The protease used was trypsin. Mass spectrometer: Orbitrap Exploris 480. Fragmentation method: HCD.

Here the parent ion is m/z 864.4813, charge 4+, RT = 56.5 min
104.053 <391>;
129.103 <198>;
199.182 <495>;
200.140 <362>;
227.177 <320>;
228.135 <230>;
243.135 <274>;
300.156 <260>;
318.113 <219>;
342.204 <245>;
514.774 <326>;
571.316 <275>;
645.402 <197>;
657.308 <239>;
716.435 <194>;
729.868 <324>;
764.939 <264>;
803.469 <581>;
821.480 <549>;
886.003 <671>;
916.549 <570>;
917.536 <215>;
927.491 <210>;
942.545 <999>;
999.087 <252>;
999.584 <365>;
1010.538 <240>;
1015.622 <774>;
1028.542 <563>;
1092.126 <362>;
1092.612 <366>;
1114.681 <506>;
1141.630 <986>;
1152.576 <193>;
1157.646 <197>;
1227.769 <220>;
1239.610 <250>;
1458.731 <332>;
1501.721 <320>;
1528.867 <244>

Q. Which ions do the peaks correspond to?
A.
m/z 645.402: y6
m/z 716.435: y7 +A
m/z 803.469: y8 +S
m/z 916.549: y9 +L
m/z 1015.622: y10 +V
m/z 1114.681: y11 +V
m/z 1227.769: y12 +L
m/z 1528.867: y15 +DAD
m/z 764.939: y15^2
m/z 821.480: y16^2 +I
m/z 886.003: y17^2 +E
m/z 942.545: y18^2 +L
m/z 999.087: y19^2 +I
m/z 1092.126: y21^2 +GE
m/z 1157.646: y22^2 +M
m/z 228.135: b2 +NL
m/z 927.491: b8
m/z 1028.542: b9 +T
m/z 514.774: b9^2
m/z 1141.630: b10 +L
m/z 571.316: b10^2
m/z 1458.731: b13 +MGE
m/z 729.868: b13^2
m/z 129.103: y1-18
m/z 1010.538: b9-18
m/z 200.140: a2
m/z 199.182: IL-28 internal
m/z 227.177: IL internal
m/z 243.135: EI internal
m/z 300.156: GEI internal
m/z 318.113: MGE internal
m/z 104.053: imm M
m/z 999.584: y19^2 13C

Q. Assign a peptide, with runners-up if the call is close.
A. {"NLTVRVEDTLMGEILEIDADLVVLSAGLEAKK": "secure, 99%"}

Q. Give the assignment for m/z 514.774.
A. m/z 514.774 is assigned as b9^2, that is, the first 9 residues (NLTVRVEDT), charge 2+.